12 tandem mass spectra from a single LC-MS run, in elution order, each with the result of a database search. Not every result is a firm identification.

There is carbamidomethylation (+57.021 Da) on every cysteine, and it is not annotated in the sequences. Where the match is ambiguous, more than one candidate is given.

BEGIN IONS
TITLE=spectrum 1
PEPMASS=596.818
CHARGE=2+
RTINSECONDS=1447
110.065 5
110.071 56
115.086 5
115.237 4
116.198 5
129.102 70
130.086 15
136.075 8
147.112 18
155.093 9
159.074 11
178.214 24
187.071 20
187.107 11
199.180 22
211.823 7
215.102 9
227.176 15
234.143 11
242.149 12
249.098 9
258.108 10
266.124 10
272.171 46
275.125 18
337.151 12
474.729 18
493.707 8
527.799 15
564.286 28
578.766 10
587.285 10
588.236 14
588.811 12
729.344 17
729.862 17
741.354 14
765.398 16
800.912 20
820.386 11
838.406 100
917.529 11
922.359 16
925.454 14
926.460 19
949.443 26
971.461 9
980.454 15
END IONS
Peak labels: 147.112 y1; 234.143 y2; 587.285 y5; 741.354 y7; 838.406 y8; 227.176 b2; 129.102 y1-H2O; 130.086 y1-NH3; 820.386 y8-H2O; 949.443 y9-NH3; 474.729 y9-H2O²⁺; 199.180 a2; 110.071 H immonium
What it could be:
1. LLQPGPSEHSK | 99%
PTMs: none
Formula: C52H85N15O17
Bonds covered: 6 of 10
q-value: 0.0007
Protein: 2-5A-dependent ribonuclease (RNASEL, Q05823)
Residues the ladder does not order: G5-P6, S7-H9

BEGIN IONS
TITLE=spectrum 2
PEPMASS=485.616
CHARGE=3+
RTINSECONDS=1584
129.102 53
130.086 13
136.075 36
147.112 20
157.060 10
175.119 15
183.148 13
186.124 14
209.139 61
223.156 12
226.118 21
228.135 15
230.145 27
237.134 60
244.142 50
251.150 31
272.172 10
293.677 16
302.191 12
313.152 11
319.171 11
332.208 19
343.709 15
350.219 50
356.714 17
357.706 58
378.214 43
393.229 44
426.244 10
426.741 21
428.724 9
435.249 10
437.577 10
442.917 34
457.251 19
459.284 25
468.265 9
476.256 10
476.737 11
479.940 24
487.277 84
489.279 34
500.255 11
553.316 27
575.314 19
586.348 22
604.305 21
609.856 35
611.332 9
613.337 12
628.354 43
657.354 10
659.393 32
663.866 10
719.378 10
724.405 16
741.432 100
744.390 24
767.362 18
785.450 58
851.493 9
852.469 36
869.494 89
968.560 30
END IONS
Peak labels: 147.112 y1; 628.354 y5; 741.432 y6; 869.494 y7; 435.249 y7²⁺; 968.560 y8; 553.316 y9²⁺; 609.856 y10²⁺; 659.393 y11²⁺; 237.134 b2; 350.219 b3; 487.277 b4; 244.142 b4²⁺; 586.348 b5; 293.677 b5²⁺; 357.706 b6²⁺; 129.102 y1-H2O; 130.086 y1-NH3; 611.332 y5-NH3; 724.405 y6-NH3; 852.469 y7-NH3; 426.741 y7-NH3²⁺; 332.208 b3-H2O; 209.139 a2; 459.284 a4; 479.940 parent-NH3³⁺; 223.156 int(LH-CO); 228.135 int(VQ); 251.150 int(LH)
What it could be:
1. HVLHVQLNRPNK | 99%
PTMs: none
Formula: C64H107N23O16
Bonds covered: 8 of 11
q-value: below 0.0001
Protein: Delta(3,5)-Delta(2,4)-dienoyl-CoA isomerase, mitochondrial (ECH1, Q13011)
Residues the ladder does not order: N8-N11

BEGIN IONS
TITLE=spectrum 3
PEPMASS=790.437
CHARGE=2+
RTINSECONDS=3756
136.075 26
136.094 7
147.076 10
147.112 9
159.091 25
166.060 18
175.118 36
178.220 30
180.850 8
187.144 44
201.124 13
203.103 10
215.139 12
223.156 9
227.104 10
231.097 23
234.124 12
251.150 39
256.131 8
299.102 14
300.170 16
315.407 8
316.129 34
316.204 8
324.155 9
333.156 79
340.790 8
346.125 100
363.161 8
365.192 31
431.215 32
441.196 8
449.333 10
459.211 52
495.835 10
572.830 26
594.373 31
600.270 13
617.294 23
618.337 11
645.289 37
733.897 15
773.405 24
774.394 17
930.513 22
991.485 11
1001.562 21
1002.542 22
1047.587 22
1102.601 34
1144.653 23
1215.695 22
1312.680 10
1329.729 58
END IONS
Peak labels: 175.118 y1; 930.513 y7; 1001.562 y8; 1102.601 y9; 1215.695 y10; 1329.729 y11; 733.897 y12²⁺; 251.150 b2; 365.192 b3; 1312.680 y11-NH3; 223.156 a2; 136.075 Y immonium
What it could be:
1. IHNLTAYLQTLHR | 99%
PTMs: none
Formula: C71H114N22O19
Bonds covered: 7 of 12
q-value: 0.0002
Protein: Vacuolar protein sorting-associated protein 11 homolog (VPS11, Q9H270)
Residues the ladder does not order: Y7-H12

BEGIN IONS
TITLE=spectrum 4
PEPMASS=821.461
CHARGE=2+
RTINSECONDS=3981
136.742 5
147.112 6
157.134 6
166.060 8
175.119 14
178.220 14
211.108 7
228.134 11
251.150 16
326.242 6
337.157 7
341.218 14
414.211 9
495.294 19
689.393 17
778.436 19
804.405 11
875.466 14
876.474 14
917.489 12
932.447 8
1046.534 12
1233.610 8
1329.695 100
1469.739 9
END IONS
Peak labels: 175.119 y1; 917.489 y8; 1046.534 y9; 1329.695 y12; 778.436 b8-H2O; 157.134 a2
What it could be:
1. AIKPSVEATLESIQR | 90%
PTMs: none
Formula: C71H124N20O24
Bonds covered: 4 of 14
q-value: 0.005
Protein: Protein FAM13A (FAM13A, O94988)
Residues the ladder does not order: A1-K3, P4-V6, A8-Q14

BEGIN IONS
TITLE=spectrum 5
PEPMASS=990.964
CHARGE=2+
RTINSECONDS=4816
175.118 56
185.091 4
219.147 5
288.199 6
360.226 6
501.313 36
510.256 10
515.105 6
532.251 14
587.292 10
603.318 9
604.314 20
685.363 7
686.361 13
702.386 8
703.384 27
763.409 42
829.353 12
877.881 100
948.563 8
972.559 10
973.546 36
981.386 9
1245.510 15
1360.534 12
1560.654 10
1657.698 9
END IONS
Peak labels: 175.118 y1; 981.386 y8; 1245.510 y10; 1360.534 y11; 1560.654 y13; 1657.698 y14; 829.353 y14²⁺; 877.881 y15²⁺; 185.091 int(PS); 510.256 int(PPSLD)
What it could be:
1. LLPPSLDTYSECSEVDR | 90%
PTMs: only the fixed ones
Formula: C84H133N21O32S
Bonds covered: 7 of 16
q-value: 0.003
Protein: Protocadherin-18 (PCDH18, Q9HCL0)
Residues the ladder does not order: S5-L6, T8-Y9, S10-D16

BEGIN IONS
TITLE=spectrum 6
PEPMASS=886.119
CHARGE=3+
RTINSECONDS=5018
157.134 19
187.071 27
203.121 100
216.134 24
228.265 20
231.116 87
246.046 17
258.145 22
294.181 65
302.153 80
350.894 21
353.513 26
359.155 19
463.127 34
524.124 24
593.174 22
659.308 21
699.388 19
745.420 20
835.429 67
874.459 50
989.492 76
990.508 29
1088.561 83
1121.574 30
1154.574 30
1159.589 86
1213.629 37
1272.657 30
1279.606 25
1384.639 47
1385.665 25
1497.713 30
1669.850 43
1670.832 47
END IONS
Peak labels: 745.420 y6; 874.459 y7; 989.492 y8; 1088.561 y9; 1159.589 y10; 1272.657 y11; 1669.850 y16; 835.429 y16²⁺; 1121.574 y21²⁺; 1213.629 y23²⁺; 231.116 b2; 302.153 b3; 659.308 b6; 990.508 y19-H2O²⁺; 203.121 a2; 216.134 int(SK)
What it could be:
1. VMALEDLSKPGDGAIAVDELQDNKK | 90%
PTMs: none
Formula: C113H190N30O41S
Bonds covered: 11 of 24
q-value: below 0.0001
Protein: Sodium/potassium/calcium exchanger 1 (SLC24A1, O60721)
Residues the ladder does not order: V1-M2, E5-D6, L7-K9, P10-A14, L20-K25

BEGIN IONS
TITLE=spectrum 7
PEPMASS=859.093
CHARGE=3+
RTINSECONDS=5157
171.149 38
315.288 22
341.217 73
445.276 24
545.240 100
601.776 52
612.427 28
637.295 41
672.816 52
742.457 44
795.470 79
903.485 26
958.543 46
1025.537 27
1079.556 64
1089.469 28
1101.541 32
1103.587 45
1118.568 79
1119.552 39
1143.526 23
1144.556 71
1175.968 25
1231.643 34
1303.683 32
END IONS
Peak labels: 1118.568 y9; 1231.643 y10; 1101.541 b9; 672.816 b11²⁺
What it could be:
1. KPTHRQHDTQDLLEEVLCAER | 40%
2. QESEGSDLLENHIKKLEGETYR | 20%

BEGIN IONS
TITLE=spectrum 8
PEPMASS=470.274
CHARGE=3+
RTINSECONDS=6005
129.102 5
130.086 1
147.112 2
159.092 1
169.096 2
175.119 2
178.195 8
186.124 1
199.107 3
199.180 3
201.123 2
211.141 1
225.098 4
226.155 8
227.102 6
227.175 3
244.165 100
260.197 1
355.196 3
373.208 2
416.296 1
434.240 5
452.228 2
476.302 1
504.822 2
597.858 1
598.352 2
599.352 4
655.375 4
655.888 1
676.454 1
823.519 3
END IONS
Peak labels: 175.119 y1; 416.296 y3; 676.454 y5; 823.519 y6; 476.302 y7²⁺; 504.822 y8²⁺; 597.858 y9²⁺; 655.375 y10²⁺; 159.092 W immonium
What it could be:
1. VDWGKFFLLKR | 90%
PTMs: none
Formula: C70H105N17O14
Bonds covered: 8 of 10
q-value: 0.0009
Protein: Aldehyde dehydrogenase family 3 member A2 (ALDH3A2, P51648)
Residues the ladder does not order: F7-L8, L9-K10

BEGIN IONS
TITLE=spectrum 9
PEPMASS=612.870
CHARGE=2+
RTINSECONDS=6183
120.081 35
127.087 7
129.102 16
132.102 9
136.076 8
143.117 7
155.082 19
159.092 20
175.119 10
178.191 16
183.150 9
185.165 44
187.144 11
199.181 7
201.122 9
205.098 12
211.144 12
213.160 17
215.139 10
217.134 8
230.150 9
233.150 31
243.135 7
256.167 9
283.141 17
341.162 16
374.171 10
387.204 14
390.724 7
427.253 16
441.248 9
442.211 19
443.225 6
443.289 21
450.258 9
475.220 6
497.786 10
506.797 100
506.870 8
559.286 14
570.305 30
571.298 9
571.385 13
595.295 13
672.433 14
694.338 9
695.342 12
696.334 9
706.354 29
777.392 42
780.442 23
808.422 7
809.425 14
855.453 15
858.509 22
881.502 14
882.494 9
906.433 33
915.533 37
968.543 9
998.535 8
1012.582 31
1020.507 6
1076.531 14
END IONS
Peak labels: no assignments
What it could be: none found

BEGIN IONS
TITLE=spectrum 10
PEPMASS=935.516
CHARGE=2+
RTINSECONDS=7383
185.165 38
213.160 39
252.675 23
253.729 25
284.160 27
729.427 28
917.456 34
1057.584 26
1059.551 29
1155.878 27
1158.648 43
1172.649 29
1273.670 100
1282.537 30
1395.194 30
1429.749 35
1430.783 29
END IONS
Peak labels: 729.427 y6; 1057.584 y9; 1158.648 y10; 1273.670 y11; 1429.749 y13; 213.160 b2; 185.165 a2
What it could be:
1. VLLDGVDTSQLELAQLR | 90%
PTMs: none
Formula: C81H140N22O28
Bonds covered: 6 of 16
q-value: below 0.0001
Protein: ATP-binding cassette sub-family C member 10 (ABCC10, Q5T3U5)
Residues the ladder does not order: V1-L2, L3-D4, G5-V6, S9-L11, E12-R17

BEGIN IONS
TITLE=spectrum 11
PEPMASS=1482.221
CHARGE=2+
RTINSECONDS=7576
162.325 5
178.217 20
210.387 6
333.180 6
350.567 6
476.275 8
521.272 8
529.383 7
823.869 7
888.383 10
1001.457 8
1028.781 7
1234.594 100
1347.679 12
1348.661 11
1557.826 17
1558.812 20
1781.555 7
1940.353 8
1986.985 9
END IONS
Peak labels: 476.275 y4; 1234.594 y11; 1347.679 y12; 1557.826 y14; 1986.985 y18
What it could be:
1. SSTPAIFASDPATCPIIPGCETTIEISK | 60%

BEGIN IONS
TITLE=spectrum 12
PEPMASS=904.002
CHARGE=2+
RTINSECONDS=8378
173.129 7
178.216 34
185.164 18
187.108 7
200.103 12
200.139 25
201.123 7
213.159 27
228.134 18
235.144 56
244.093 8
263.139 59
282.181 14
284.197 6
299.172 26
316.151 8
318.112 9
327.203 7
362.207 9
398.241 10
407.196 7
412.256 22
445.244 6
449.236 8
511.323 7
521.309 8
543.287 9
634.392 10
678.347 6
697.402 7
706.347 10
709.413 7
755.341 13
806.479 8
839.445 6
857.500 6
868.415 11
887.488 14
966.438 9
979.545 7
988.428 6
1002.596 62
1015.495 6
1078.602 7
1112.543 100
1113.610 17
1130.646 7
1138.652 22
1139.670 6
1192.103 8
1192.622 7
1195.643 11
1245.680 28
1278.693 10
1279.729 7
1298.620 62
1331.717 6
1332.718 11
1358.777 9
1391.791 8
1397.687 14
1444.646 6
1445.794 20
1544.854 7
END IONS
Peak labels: 521.309 y4; 634.392 y5; 806.479 y7; 1002.596 y9; 1130.646 y10; 1245.680 y11; 1358.777 y12; 1445.794 y13; 1544.854 y14; 263.139 b2; 362.207 b3; 449.236 b4; 1113.610 y10-NH3; 235.144 a2; 299.172 int(ALN); 316.151 int(SLD); 412.256 int(ALNL)
What it could be:
1. VYVSLDQPVTALNLFK | 99%
PTMs: none
Formula: C85H135N19O24
Bonds covered: 9 of 15
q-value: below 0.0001
Protein: Tetratricopeptide repeat protein 8 (TTC8, Q8TAM2)
Residues the ladder does not order: V1-Y2, P8-V9, T10-A11, N13-K16

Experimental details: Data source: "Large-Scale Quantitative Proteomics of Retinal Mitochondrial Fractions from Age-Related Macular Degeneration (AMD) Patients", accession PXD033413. The biological source of the sample is Homo sapiens. Label-free quantitative proteomics of organelle (mitochondria)-enriched fractions of retinal pigment epithelium from human donor eyes, comparing donors without AMD (Minnesota Grading System stage 1) with donors with early AMD (stage 2). The aim is to find dysregulation of the RPE mitochondrial proteome during the transition from healthy aging to early AMD. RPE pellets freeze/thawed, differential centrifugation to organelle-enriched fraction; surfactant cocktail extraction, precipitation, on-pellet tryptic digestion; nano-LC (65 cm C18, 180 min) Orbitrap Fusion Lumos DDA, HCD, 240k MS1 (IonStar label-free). Conditions of this sample: material: retinal pigment epithelium, organelle-enriched fraction; clinical group: no AMD (Minnesota Grading System stage 1). The protease here was trypsin. The instrument used was Orbitrap Fusion Lumos.